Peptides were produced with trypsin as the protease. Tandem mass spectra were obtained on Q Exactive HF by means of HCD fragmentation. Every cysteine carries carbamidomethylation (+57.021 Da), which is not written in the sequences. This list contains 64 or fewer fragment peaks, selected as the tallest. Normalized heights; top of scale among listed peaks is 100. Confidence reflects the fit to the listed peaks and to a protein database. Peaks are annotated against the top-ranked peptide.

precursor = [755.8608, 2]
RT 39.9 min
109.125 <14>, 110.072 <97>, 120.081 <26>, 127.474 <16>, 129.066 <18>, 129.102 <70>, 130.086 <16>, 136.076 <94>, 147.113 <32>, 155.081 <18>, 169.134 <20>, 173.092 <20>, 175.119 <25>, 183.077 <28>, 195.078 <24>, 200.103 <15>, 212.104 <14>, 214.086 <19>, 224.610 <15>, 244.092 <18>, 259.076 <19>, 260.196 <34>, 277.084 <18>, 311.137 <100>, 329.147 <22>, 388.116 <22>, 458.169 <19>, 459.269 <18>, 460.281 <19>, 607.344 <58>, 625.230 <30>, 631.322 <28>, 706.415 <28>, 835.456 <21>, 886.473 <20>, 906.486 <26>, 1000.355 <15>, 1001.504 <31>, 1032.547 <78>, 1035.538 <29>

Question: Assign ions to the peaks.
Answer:
* 147.113 = y1+ +K
* 260.196 = y2+ +I
* 460.281 = y4+ +AE
* 607.344 = y5+ +F
* 706.415 = y6+ +V
* 835.456 = y7+ +E
* 906.486 = y8+ +A
* 1035.538 = y9+ +E
* 329.147 = b3+ +EAQ
* 129.102 = y1-H2O+
* 130.086 = y1-NH3+
* 183.077 = b2-H2O+
* 311.137 = b3-H2O+
* 458.169 = b4-H2O+
* 173.092 = a2+
* 120.081 = Imm-F

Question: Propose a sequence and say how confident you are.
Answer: EAQM(+15.99)EAEVFAEIK
Assignment confidence: 0.99
Lower-ranked matches: -